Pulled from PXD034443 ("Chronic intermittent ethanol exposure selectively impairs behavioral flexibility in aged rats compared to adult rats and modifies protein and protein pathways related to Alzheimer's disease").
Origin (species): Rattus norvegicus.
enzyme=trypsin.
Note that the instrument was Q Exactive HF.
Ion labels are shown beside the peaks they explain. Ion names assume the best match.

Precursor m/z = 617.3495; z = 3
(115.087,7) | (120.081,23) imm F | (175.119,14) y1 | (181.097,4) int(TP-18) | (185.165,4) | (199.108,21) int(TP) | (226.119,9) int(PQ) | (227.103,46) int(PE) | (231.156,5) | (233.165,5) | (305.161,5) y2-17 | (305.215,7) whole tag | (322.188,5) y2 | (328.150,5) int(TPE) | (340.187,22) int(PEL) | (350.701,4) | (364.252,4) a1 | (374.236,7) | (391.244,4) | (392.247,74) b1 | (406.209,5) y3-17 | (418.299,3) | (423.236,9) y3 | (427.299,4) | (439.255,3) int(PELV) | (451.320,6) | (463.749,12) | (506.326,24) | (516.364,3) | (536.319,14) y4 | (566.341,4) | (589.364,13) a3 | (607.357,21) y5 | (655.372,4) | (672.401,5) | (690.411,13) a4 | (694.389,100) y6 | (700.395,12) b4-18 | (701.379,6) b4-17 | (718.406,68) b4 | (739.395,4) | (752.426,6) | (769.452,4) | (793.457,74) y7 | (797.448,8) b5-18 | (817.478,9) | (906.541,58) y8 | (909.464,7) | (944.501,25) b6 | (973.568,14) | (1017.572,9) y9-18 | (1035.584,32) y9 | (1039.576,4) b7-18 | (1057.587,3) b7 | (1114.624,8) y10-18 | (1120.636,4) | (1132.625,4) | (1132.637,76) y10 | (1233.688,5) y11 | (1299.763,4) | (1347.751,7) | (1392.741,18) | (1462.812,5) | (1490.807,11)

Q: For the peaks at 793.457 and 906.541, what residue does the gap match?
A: The separation is 113.084, consistent with leucine or isoleucine (L/I) at residue mass 113.084.

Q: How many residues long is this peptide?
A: It has 14 residues.

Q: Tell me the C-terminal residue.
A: R, arginine.

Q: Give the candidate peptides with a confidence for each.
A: (+304.21)-SPQTPELVSALTFR
Confidence: firm, 99%

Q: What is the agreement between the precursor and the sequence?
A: Using the theoretical m/z of 617.3496, one obtains an error of -0.2 ppm.